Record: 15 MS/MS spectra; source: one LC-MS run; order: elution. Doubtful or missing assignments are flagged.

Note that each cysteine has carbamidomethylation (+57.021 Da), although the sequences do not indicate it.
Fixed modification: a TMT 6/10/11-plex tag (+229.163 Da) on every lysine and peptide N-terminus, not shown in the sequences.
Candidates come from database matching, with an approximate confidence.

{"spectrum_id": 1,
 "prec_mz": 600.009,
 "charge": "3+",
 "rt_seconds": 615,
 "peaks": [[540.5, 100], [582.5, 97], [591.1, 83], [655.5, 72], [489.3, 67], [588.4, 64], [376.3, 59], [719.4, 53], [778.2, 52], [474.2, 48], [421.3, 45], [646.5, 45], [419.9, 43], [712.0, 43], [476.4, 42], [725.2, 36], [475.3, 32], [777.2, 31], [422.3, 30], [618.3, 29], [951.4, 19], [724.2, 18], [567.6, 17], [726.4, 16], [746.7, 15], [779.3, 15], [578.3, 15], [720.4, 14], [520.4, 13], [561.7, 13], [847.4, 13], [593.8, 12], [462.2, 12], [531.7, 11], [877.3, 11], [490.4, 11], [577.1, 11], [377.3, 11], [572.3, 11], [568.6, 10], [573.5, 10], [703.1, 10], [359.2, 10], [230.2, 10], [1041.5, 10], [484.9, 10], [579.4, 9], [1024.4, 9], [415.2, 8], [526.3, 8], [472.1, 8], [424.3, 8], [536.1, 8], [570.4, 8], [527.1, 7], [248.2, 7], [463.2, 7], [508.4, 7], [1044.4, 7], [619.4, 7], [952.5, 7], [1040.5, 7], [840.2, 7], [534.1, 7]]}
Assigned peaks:
* 540.5 = b7++
* 591.1 = b8++
* 655.5 = b9++
* 489.3 = y2
* 376.3 = y1
* 719.4 = y4
* 419.9 = b5++
* 712.0 = b10++
* 476.4 = b6++
* 618.3 = y3
* 951.4 = b6
* 847.4 = y5
* 490.4 = y2 isotope
* 377.3 = y1 isotope
* 703.1 = b10-H2O++
* 359.2 = b1 or y1-NH3
* 415.2 = y5-H2O++
* 424.3 = y5++
* 619.4 = y3 isotope
* 952.5 = b6 isotope
Sequences that fit:
* EHINDLQTELK | 0.99

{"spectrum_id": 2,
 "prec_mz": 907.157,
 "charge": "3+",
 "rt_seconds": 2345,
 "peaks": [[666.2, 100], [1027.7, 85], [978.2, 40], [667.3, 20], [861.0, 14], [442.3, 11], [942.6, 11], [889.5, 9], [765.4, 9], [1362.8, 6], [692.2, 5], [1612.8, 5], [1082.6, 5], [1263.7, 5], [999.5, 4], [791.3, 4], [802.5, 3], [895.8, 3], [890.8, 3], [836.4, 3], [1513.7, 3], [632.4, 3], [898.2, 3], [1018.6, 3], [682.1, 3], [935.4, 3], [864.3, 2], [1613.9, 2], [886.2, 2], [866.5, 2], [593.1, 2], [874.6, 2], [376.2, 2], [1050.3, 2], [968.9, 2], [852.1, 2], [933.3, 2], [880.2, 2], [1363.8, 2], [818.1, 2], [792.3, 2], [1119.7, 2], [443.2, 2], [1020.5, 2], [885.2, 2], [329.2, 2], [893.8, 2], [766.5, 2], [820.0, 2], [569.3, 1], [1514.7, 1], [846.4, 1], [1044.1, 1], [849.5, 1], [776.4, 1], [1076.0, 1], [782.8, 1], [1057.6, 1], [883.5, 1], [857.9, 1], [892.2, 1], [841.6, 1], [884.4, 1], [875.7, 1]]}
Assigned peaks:
* 666.2 = y6
* 1027.7 = b19++
* 978.2 = y20++ or b18++
* 667.3 = y6 isotope
* 861.0 = b16++
* 442.3 = b2
* 942.6 = b17++
* 765.4 = y7 or b5
* 1362.8 = b12
* 1612.8 = y16
* 1263.7 = b11
* 999.5 = y9
* 802.5 = b15-H2O++
* 836.4 = y8
* 632.4 = b11++
* 1018.6 = b19-H2O++
* 682.1 = b12++
* 1613.9 = y16 isotope
* 1363.8 = b12 isotope
* 443.2 = b2 isotope
Sequences that fit:
* VLPPEVADGGVVDSGVYAVPPPAER | 0.99

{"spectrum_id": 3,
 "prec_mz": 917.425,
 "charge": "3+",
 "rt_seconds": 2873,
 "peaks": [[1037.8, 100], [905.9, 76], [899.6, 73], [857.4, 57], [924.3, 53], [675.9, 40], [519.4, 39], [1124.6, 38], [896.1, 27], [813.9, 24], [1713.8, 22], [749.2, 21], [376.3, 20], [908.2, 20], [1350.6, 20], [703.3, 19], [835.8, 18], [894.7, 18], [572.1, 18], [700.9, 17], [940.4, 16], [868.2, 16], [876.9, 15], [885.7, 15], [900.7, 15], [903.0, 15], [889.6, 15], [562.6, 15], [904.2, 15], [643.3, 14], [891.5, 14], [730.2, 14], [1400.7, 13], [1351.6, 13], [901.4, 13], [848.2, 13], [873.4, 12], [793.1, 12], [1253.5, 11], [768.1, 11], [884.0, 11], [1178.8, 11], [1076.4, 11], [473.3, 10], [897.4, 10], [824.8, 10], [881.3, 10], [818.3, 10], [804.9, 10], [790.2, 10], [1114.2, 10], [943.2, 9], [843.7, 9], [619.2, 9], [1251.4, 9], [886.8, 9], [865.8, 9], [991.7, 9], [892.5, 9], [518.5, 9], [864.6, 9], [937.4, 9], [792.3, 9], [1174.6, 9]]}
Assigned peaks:
* 1037.8 = y9
* 905.9 = b14++
* 857.4 = b13++
* 924.3 = b6
* 675.9 = b10++
* 519.4 = y9++
* 1124.6 = y10
* 813.9 = b12++
* 1713.8 = b13
* 749.2 = b11++
* 1350.6 = b10
* 572.1 = y4
* 700.9 = y12++
* 940.4 = y8
* 643.3 = y5
* 730.2 = y6
* 1400.7 = y12
* 1351.6 = b10 isotope
* 1253.5 = y11
* 804.9 = b12-H2O++
* 619.2 = b3
* 1251.4 = b9
* 865.8 = y15++
Sequences that fit:
* EEMSSMPDDVFESPPLSASYFR | 0.99

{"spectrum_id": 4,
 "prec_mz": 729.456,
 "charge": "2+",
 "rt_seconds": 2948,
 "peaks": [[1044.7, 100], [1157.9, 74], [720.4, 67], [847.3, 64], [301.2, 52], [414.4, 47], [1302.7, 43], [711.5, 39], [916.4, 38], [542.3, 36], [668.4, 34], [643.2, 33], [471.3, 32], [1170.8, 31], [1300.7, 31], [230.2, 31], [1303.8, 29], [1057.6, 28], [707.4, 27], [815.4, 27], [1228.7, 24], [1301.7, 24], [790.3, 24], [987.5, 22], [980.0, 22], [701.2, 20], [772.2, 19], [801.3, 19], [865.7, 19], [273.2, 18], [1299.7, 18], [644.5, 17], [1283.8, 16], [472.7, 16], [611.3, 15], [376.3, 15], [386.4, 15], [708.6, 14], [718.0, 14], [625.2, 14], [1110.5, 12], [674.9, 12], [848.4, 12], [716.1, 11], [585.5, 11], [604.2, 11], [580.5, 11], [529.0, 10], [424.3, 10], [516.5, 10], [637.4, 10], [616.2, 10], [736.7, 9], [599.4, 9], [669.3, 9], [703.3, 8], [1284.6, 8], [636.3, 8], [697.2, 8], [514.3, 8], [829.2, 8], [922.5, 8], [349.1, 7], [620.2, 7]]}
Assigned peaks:
* 1044.7 = y10
* 1157.9 = y11
* 720.4 = prec-H2O++
* 847.3 = b7
* 301.2 = b1
* 414.4 = b2
* 916.4 = y8
* 542.3 = b4
* 668.4 = y6
* 643.2 = b5
* 471.3 = b3
* 1170.8 = b10
* 1057.6 = b9
* 815.4 = y7
* 790.3 = b6
* 987.5 = y9
* 772.2 = b6-H2O
* 273.2 = a1
* 1283.8 = b11
* 611.3 = y5
* 625.2 = b5-H2O
* 848.4 = b7 isotope
* 669.3 = y6 isotope
* 1284.6 = b11 isotope
* 514.3 = y4
* 829.2 = b7-H2O
Sequences that fit:
* ALGATFGPLLLR | 0.99

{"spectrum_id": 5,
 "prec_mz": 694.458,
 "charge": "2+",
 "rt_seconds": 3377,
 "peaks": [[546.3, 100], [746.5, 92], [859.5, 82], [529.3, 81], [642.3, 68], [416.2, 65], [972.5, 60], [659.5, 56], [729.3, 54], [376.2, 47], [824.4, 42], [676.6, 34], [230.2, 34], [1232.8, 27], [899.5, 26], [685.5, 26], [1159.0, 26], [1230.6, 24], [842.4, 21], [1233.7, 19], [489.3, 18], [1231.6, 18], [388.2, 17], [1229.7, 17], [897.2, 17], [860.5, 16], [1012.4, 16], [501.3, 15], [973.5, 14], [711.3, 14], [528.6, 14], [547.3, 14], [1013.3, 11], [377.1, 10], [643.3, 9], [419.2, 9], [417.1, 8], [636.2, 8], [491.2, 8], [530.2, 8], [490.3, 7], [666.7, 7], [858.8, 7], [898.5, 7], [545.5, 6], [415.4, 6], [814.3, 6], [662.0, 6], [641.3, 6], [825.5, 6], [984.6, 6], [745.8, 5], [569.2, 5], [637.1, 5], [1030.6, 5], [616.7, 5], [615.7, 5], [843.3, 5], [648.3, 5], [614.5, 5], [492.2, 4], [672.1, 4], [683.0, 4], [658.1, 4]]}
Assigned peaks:
* 546.3 = y3
* 746.5 = y5
* 859.5 = y6
* 529.3 = b2
* 642.3 = b3
* 416.2 = b1
* 972.5 = y7
* 659.5 = y4
* 729.3 = b4
* 376.2 = y1
* 824.4 = b5-H2O
* 899.5 = b6
* 685.5 = prec-H2O++
* 842.4 = b5
* 489.3 = y2
* 388.2 = a1
* 860.5 = y6 isotope
* 1012.4 = b7
* 501.3 = a2
* 973.5 = y7 isotope
* 711.3 = b4-H2O
* 547.3 = y3 isotope
* 1013.3 = b7 isotope
* 377.1 = y1 isotope
* 643.3 = b3 isotope
* 417.1 = b1 isotope
* 530.2 = b2 isotope
* 490.3 = y2 isotope
* 641.3 = y4-H2O
* 825.5 = b5-H2O isotope
* 984.6 = a7
* 843.3 = b5 isotope
* 614.5 = a3
Sequences that fit:
* WILSIGLK | 0.99

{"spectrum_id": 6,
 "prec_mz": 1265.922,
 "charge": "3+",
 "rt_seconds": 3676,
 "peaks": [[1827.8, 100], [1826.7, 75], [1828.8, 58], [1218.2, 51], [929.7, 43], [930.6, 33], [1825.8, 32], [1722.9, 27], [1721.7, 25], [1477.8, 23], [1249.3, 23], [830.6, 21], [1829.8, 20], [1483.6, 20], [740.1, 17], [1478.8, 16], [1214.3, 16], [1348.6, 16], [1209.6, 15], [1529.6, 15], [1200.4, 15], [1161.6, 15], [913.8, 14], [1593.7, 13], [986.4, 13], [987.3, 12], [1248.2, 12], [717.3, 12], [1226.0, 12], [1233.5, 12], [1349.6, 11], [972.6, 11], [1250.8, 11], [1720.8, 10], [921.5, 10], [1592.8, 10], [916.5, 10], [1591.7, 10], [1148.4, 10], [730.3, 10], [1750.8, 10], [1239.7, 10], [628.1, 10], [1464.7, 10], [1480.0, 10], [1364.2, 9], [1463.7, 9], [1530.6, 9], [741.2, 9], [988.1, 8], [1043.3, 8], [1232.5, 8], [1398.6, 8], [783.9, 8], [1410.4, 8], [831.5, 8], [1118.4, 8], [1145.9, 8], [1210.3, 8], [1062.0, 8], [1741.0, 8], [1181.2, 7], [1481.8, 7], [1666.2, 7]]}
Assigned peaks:
* 929.7 = b14++
* 1825.8 = y14
* 830.6 = b5
* 1483.6 = y24++
* 913.8 = y14++
* 1593.7 = b25++
* 986.4 = y7
* 717.3 = b4
* 1720.8 = b13
* 1591.7 = y12 or b12
* 1232.5 = b9
* 831.5 = b5 isotope
Sequences that fit:
* VQFILGTEDDDEEHIPHDLFTEMDELCYR | 0.90

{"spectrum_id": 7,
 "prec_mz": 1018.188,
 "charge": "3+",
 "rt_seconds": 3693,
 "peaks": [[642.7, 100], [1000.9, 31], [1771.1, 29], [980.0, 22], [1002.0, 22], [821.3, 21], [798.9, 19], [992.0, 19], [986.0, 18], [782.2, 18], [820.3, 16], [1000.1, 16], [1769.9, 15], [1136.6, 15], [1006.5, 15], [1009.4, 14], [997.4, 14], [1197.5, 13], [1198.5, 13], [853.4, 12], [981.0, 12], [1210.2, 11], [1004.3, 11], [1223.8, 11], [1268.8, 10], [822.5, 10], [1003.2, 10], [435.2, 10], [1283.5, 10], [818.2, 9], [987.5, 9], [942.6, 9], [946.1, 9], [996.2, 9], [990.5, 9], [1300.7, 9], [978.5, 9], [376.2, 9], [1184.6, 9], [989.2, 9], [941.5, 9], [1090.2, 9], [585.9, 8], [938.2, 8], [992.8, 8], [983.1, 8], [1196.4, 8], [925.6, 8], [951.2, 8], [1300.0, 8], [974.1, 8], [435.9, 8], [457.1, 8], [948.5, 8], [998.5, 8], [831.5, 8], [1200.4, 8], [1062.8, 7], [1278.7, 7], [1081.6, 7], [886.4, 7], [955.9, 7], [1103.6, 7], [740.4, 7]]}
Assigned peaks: no assignments
Sequences that fit: unassigned

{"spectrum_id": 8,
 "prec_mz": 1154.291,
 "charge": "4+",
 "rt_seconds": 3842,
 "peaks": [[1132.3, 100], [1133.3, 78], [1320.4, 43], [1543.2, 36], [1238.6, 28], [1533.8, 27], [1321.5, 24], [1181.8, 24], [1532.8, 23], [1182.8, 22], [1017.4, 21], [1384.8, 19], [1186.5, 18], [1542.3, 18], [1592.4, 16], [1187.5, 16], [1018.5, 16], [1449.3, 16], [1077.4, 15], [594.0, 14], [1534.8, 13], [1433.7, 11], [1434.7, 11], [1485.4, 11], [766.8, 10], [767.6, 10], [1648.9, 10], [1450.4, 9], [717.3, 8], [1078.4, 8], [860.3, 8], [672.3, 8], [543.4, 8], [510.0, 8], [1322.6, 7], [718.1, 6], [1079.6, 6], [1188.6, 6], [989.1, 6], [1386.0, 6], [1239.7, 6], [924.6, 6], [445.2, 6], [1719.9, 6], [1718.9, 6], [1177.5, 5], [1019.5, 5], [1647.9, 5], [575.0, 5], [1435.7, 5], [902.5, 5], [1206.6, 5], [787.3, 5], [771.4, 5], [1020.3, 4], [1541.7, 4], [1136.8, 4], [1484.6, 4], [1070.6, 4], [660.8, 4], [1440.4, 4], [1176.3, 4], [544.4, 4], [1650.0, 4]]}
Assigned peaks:
* 1132.3 = y21++
* 1320.4 = b10
* 1238.6 = y23++ or y34+++
* 1321.5 = b10 isotope
* 1181.8 = y22++
* 1532.8 = b12 or y28-H2O++
* 1017.4 = b7
* 1186.5 = y12
* 1187.5 = y12 isotope
* 1018.5 = y10
* 594.0 = y12++
* 1433.7 = b11
* 1434.7 = b11 isotope
* 766.8 = b12++
* 672.3 = b4
* 543.4 = b3
* 1719.9 = b14 isotope
* 1718.9 = b14
* 1177.5 = a9
* 902.5 = b6
* 787.3 = b5
* 1484.6 = y27++
* 544.4 = b3 isotope
Sequences that fit:
* SLLEDDDMGDLVDAEEYLVPQQGFFCPDPAPGAGGMVHHR | 0.90

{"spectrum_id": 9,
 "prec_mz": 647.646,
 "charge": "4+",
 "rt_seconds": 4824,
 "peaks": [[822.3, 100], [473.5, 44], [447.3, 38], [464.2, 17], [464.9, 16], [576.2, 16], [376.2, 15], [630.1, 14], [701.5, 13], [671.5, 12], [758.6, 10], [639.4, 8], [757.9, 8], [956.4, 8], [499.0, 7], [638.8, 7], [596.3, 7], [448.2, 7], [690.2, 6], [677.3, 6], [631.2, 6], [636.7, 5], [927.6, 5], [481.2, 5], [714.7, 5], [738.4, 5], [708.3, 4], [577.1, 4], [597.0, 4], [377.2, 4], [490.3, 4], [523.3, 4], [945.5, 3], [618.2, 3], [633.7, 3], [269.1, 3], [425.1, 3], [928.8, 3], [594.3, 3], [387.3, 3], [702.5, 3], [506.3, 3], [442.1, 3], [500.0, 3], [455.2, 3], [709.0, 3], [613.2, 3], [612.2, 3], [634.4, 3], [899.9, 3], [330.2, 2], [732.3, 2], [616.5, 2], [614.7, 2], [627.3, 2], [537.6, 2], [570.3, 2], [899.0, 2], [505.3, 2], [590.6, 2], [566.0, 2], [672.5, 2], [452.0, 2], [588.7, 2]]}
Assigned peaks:
* 822.3 = b13++
* 473.5 = y7++
* 447.3 = y2
* 576.2 = y3
* 376.2 = y1
* 701.5 = b11++
* 757.9 = b12++
* 448.2 = y2 isotope
* 677.3 = y4
* 577.1 = y3 isotope
* 377.2 = y1 isotope
* 945.5 = y7
Sequences that fit:
* VVSLLLSHLPLLQPGNTEAK | 0.99

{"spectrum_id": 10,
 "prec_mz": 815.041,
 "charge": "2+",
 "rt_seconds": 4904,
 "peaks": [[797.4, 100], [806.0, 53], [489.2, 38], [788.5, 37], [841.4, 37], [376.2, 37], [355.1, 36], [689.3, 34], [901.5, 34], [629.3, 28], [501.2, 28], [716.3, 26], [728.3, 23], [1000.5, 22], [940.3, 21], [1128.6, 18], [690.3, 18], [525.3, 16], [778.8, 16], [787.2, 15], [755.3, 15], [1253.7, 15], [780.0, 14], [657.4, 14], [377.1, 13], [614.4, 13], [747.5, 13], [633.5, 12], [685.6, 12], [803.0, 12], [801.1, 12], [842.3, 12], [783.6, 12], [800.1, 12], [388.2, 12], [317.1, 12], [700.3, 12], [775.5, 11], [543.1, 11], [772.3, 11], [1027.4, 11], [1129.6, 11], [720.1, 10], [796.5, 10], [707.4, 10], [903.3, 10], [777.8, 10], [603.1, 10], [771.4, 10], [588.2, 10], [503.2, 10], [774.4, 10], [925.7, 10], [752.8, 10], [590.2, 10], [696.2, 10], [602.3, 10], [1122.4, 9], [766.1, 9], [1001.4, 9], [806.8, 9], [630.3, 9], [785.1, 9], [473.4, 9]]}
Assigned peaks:
* 806.0 = prec-H2O++
* 489.2 = y2
* 788.5 = y5
* 841.4 = b6
* 376.2 = y1
* 689.3 = y4
* 901.5 = y6
* 629.3 = b4
* 501.2 = b3
* 728.3 = b5
* 1000.5 = y7
* 1128.6 = y8
* 690.3 = y4 isotope
* 1253.7 = b10
* 377.1 = y1 isotope
* 842.3 = b6 isotope
* 388.2 = b2
* 317.1 = b1
* 700.3 = a5
* 1027.4 = b8
* 1129.6 = y8 isotope
* 602.3 = y3
* 1001.4 = y7 isotope
* 630.3 = b4 isotope
Sequences that fit:
* SALQVLVSILK | 0.99

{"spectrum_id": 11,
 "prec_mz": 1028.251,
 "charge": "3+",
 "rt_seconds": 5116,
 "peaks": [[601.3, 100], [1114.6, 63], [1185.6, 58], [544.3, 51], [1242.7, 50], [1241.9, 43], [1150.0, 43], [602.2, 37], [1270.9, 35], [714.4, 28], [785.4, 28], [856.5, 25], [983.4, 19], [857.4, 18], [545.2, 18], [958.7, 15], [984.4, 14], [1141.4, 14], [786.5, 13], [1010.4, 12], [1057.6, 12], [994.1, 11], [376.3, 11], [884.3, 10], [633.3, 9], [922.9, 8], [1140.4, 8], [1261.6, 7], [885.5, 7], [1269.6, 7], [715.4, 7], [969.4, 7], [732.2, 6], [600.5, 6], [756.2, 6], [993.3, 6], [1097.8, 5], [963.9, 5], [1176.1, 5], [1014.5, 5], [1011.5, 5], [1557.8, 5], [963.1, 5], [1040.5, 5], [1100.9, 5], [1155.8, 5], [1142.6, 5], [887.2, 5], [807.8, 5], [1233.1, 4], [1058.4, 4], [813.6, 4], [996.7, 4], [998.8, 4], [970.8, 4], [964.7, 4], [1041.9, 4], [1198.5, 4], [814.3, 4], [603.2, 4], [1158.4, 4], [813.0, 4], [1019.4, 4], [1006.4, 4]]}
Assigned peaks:
* 601.3 = y4
* 1185.6 = b26++
* 544.3 = y3
* 1241.9 = b27++
* 1150.0 = b25++
* 602.2 = y4 isotope
* 714.4 = y5
* 785.4 = y6
* 856.5 = y7
* 983.4 = b9
* 545.2 = y3 isotope
* 984.4 = b9 isotope
* 786.5 = y6 isotope
* 1057.6 = b23++
* 376.3 = y1
* 884.3 = b8
* 922.9 = b19++
* 885.5 = b8 isotope
* 1269.6 = b13
* 715.4 = y5 isotope
* 993.3 = b21++
* 1176.1 = b26-H2O++
* 1040.5 = b10
* 1198.5 = b12
Sequences that fit:
* AAEAVAAAVGTGATTAAVMAAAGIAAIGPAK | 0.99

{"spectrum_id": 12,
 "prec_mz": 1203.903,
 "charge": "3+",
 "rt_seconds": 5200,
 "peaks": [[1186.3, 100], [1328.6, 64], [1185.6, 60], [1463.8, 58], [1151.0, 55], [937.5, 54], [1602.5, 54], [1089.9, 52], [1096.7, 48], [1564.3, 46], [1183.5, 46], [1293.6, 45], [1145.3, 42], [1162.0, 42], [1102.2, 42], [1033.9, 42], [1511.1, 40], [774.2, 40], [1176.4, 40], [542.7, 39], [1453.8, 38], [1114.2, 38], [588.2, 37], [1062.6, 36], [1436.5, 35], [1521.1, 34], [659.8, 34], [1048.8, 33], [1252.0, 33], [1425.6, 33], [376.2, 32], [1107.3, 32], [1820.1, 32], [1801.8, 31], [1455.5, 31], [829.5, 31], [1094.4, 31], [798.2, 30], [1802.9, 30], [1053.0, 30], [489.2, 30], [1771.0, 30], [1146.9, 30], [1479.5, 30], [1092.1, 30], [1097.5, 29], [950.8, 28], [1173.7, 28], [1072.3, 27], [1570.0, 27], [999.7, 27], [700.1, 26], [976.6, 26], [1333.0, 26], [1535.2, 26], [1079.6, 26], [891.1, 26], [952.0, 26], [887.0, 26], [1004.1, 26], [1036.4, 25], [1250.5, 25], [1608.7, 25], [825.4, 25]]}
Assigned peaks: no assignments
Sequences that fit: not identified

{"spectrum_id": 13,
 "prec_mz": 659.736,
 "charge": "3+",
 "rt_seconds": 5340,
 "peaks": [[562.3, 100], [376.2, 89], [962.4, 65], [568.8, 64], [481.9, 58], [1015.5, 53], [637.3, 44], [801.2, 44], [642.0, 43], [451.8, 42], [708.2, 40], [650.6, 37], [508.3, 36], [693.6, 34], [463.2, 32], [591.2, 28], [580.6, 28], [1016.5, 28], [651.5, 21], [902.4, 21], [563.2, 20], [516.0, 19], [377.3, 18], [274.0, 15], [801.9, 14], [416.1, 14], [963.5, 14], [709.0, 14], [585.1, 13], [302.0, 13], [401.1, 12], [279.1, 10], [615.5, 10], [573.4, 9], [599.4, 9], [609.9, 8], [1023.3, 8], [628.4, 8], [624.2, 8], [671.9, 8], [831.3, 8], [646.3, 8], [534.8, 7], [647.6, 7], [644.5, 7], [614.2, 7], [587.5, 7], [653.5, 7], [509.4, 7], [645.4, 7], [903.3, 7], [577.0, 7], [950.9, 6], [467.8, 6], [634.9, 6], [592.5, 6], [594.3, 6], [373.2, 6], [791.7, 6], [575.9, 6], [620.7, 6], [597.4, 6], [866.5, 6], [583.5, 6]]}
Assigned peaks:
* 562.3 = y2
* 376.2 = y1
* 962.4 = y6
* 481.9 = y6++
* 1015.5 = b7
* 801.2 = b12++
* 451.8 = b6++
* 708.2 = b11++
* 508.3 = b7++
* 591.2 = a3
* 1016.5 = b7 isotope
* 902.4 = b6
* 563.2 = y2 isotope
* 377.3 = y1 isotope
* 416.1 = b5++
* 963.5 = y6 isotope
* 831.3 = b5
* 903.3 = b6 isotope
Sequences that fit:
* EFLVLALPGFVWK | 0.90

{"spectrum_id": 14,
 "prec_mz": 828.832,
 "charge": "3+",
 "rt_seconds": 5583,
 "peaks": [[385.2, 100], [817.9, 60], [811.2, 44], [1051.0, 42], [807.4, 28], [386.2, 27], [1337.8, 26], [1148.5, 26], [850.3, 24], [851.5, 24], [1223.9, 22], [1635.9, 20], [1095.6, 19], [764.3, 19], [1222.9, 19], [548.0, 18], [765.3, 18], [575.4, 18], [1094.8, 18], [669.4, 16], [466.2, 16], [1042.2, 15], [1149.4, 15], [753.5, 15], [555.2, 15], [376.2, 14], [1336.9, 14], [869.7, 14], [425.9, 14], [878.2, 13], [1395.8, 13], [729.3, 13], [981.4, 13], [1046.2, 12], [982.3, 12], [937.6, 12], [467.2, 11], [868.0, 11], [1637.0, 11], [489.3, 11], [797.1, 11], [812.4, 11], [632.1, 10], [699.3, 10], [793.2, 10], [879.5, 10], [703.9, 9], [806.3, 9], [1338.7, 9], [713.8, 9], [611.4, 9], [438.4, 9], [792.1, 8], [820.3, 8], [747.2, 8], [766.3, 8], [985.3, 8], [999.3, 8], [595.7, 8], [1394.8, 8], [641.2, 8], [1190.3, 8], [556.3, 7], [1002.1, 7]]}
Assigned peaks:
* 385.2 = y3
* 817.9 = b13++
* 1051.0 = b18++
* 1148.5 = y11
* 850.3 = y8
* 1222.9 = b9
* 1094.8 = b8
* 669.4 = b10++
* 1149.4 = y11 isotope
* 753.5 = y7 or b5
* 555.2 = y5
* 1336.9 = b10
* 937.6 = y9
* 632.1 = y12++
* 985.3 = b17-H2O++
Sequences that fit:
* IALLLDLLQNPNSPPTGIPLR | 0.90

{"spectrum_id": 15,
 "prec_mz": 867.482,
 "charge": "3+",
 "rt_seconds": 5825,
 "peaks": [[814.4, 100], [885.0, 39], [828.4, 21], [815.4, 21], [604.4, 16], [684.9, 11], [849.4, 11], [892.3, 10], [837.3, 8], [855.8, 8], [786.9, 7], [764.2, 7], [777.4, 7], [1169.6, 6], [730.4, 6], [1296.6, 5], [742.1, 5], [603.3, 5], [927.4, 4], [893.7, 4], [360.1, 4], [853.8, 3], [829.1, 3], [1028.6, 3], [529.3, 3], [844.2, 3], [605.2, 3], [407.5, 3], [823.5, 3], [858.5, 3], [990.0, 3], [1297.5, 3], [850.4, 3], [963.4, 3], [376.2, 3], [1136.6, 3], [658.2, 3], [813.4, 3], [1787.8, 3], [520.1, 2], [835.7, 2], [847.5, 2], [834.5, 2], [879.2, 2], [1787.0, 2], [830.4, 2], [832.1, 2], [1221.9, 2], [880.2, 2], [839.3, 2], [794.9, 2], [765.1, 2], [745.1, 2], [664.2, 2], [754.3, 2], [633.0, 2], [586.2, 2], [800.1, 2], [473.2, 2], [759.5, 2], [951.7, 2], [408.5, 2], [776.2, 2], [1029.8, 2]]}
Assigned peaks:
* 814.4 = y5
* 885.0 = b13-H2O++
* 828.4 = b12-H2O++
* 815.4 = y5 isotope
* 604.4 = y3
* 892.3 = b6
* 837.3 = b12++
* 786.9 = b11++
* 777.4 = b5
* 730.4 = b10++
* 1296.6 = b9
* 927.4 = y6
* 1028.6 = y7
* 529.3 = b3
* 605.2 = y3 isotope
* 990.0 = b15-H2O++
* 1297.5 = b9 isotope
* 376.2 = y1
* 1136.6 = b8
* 1787.8 = b13 isotope
* 1787.0 = b13
* 1029.8 = y7 isotope
Sequences that fit:
* ISVTFDPFCYLTLPLPMK | 0.99

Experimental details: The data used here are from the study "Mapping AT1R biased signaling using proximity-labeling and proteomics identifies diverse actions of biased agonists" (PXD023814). The sample originates from Homo sapiens. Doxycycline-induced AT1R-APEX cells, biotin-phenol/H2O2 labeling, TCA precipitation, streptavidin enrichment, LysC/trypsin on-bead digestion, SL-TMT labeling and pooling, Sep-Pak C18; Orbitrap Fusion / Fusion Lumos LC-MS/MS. Sample details: material: cells (streptavidin-enriched proximity-labeled proteins); genotype: doxycycline-inducible AT1R-APEX overexpression; extract: biotin-streptavidin enrichment; method: TMT multiplexed labeling, Orbitrap. For digestion, trypsin was used. Ion dissociation was performed by CID. Fragment m/z values are accurate only to about 0.5.